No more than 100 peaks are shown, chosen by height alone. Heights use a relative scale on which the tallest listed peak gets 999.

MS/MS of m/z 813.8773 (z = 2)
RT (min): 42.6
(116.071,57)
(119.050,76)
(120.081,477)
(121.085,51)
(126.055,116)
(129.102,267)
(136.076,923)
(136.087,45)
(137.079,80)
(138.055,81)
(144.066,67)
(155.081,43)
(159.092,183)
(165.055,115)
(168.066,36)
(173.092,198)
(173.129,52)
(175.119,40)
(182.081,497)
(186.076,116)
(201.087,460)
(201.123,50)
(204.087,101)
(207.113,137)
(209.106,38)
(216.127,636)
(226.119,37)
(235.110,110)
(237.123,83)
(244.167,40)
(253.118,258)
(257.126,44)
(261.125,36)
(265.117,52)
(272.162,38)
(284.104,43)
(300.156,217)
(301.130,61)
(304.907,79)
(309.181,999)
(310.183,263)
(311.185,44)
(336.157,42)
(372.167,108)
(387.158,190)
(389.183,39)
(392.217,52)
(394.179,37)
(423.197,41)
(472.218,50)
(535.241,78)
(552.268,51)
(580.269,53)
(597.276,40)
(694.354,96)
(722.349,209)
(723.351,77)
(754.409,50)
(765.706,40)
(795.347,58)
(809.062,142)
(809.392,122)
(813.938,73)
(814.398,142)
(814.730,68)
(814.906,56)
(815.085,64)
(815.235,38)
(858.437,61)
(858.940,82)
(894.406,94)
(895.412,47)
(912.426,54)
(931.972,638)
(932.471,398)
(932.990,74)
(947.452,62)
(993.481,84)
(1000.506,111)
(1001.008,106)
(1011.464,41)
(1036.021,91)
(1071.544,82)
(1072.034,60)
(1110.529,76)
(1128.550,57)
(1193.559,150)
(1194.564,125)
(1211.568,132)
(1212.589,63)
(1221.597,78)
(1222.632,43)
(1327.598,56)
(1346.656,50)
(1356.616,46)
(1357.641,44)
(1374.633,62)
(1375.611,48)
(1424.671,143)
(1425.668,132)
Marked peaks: y1+ +Y at 182.081 | y2+ +A at 253.118 | y11+ at 1327.598 | b2+ +AE at 201.087 | b3+ +V at 300.156 | b7+ at 722.349 | b9+ +PQ at 947.452 | b10+ +Y at 1110.529 | b11+ +T at 1211.568 | b12+ +Y at 1374.633 | y2-H2O+ at 235.110 | b11-H2O+ at 1193.559 | b12-H2O+ at 1356.616 | a2+ at 173.092 | a3+ at 272.162 | a7+ at 694.354 | internal TYA at 336.157 | internal PQY at 389.183 | internal VDAH at 423.197 | immonium Y at 136.076 | immonium Y isotope at 137.079 | b7+ isotope at 723.351 | b11-H2O+ isotope at 1194.564
Peptide call: AEVVDAHPQYTYAY (prob. 99%)
Mods: none | Elemental formula: C75H103N17O24 | Intensity explained: 31% | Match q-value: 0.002 | From protein: Larval cuticle protein A2B (HERILL_LOCUS6310, A0A7R8YT67) | Measured neutral mass: 1625.740 Da | Stretches of unproven order: A1-E2, V4-H7, P8-Q9

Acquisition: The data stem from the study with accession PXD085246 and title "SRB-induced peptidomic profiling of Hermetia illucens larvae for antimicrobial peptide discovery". The origin of the sample is Hermetia illucens. Sample details: material: whole larvae; time: fifth-instar larvae, 24 h after challenge; treatment: untreated control; extract: 8 M urea lysate, ultrafiltration filtrate (peptides). Undigested sample; no protease applied. Spectra were acquired by HCD fragmentation; the instrument was Q Exactive HF-X.